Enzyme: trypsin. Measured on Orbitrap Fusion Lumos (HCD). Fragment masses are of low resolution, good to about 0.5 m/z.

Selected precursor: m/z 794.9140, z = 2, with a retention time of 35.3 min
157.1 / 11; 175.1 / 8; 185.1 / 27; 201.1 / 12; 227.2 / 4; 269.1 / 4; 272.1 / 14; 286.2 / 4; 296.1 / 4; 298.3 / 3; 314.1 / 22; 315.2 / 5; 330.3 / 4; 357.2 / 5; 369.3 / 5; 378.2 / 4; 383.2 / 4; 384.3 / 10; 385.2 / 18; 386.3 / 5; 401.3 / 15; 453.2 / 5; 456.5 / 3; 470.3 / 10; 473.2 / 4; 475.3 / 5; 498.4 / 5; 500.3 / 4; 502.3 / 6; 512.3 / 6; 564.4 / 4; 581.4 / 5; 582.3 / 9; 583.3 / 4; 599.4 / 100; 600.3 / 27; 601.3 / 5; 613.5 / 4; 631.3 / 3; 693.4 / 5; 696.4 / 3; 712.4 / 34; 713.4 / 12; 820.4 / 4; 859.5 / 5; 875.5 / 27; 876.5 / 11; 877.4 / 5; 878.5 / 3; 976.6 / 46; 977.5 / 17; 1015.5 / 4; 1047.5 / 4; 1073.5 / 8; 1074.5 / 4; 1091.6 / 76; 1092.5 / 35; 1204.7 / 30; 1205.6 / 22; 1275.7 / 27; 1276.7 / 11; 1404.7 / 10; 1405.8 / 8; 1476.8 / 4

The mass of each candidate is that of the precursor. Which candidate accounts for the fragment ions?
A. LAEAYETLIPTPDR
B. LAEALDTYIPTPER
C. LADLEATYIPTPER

Selected: B, LAEALDTYIPTPER.

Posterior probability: 99%
Peak identities: 599.4 y5, 1091.6 y9, 976.6 y8, 1092.5 y9 M+1, 712.4 y6, 1204.7 y10, 1275.7 y11, 875.5 y7, 600.3 y5 M+1, 185.1 b2, 1205.6 y10 M+1, 314.1 b3, 385.2 b4, 977.5 y8 M+1, 401.3 y3, 713.4 y6 M+1, 1276.7 y11 M+1, 157.1 a2 or y1-H2O, 876.5 y7 M+1, 470.3 a5, 1404.7 y12, 384.3 y3-NH3, 582.3 y5-NH3, 1405.8 y12 M+1, 1073.5 y9-H2O, 175.1 y1, 502.3 y4, 877.4 b8, 859.5 b8-H2O, 498.4 b5, 581.4 y5-H2O, 357.2 a4, 386.3 b4 M+1, 296.1 b3-H2O, 383.2 y3-H2O, 583.3 y5-NH3 M+1, 613.5 b6, 696.4 b7-H2O, 878.5 b8 M+1